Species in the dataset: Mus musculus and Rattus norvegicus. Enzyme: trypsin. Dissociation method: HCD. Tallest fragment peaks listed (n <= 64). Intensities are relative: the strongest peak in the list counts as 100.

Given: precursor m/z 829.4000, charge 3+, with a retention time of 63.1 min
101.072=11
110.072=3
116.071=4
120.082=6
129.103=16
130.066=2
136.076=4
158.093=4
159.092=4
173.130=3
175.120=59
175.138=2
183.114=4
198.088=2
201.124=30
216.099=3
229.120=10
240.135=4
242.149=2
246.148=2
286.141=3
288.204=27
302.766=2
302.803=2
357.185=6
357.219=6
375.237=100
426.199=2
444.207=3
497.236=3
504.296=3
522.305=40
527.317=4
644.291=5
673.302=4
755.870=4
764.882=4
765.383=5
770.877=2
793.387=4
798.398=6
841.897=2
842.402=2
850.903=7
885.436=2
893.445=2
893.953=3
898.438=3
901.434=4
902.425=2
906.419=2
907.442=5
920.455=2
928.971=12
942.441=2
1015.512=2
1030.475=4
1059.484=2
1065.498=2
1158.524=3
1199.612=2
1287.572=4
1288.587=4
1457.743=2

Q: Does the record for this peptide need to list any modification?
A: Yes. Present: trioxidation on C17.

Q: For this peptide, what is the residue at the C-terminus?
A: R = arginine.

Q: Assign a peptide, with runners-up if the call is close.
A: DLQSAEKEEQEKLGDIC(triox)FSLR (prob. 90%)

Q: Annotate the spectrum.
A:
101.072	imm(Q)
120.082	imm(F)
158.093	y1-17
175.120	y1
198.088	internal-QS-18
201.124	a2
216.099	internal-QS
229.120	b2
242.149	internal-LQ
286.141	internal-LGD
288.204	y2
357.219	y3-18
375.237	y3
426.199	b4-18
444.207	b4
497.236	b5-18
504.296	y4-18
522.305	y4
644.291	b6
673.302	y5
755.870	b13-18^2+
764.882	b13^2+
765.383	b13^2+ M+1
793.387	b14^2+
841.897	b15-18^2+
842.402	b15-17^2+
850.903	b15^2+
898.438	b16-18^2+
901.434	b8
907.442	b16^2+
1030.475	b9
1065.498	y18^2+
1158.524	b10
1199.612	y10
1287.572	b11

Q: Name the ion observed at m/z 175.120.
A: What appears at m/z 175.120 is y1, namely the last residue (R), charge 1+.

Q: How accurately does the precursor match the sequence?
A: The theoretical value, m/z 829.3954, yields a relative error of +5.6 ppm.